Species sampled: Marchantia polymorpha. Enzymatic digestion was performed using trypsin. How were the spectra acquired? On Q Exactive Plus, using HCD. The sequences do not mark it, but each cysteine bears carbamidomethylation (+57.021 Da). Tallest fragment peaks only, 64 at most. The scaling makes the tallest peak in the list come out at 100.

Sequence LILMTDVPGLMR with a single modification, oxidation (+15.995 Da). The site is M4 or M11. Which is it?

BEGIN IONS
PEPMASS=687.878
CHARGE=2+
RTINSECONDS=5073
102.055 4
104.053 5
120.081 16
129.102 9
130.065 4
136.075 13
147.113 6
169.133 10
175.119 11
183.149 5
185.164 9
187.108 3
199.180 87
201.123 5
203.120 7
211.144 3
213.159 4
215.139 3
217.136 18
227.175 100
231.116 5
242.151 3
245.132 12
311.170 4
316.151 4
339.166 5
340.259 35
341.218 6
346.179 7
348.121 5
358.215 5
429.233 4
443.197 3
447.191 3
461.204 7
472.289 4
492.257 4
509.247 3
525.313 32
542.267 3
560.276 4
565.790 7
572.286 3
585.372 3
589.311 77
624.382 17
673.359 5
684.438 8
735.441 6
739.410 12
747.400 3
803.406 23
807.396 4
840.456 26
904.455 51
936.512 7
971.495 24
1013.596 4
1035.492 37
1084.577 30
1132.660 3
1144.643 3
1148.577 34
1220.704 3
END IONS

The site of modification is M11; the peptide is LILMTDVPGLM(+15.99)R. The observation of y5 at 589.311, y7 at 803.406 and y8 at 904.455 is consistent with M11 and inconsistent with M4.

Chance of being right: 99%
Explained peaks: 175.119: y1, 492.257: y4, 589.311: y5, 803.406: y7, 904.455: y8, 1035.492: y9, 1148.577: y10, 227.175: b2, 340.259: b3, 525.313: y5-CH4SO, 572.286: y5-NH3, 624.382: y6-CH4SO, 739.410: y7-CH4SO, 840.456: y8-CH4SO, 971.495: y9-CH4SO, 509.247: y9-H2O^2+, 1084.577: y10-CH4SO, 565.790: y10-H2O^2+, 199.180: a2, 217.136: internal LM-CO, 245.132: internal LM, 316.151: internal TDV, 346.179: internal LMT, 348.121: internal MTD, 358.215: internal ILM, 447.191: internal MTDV, 461.204: internal LMTD, 104.053: imm. M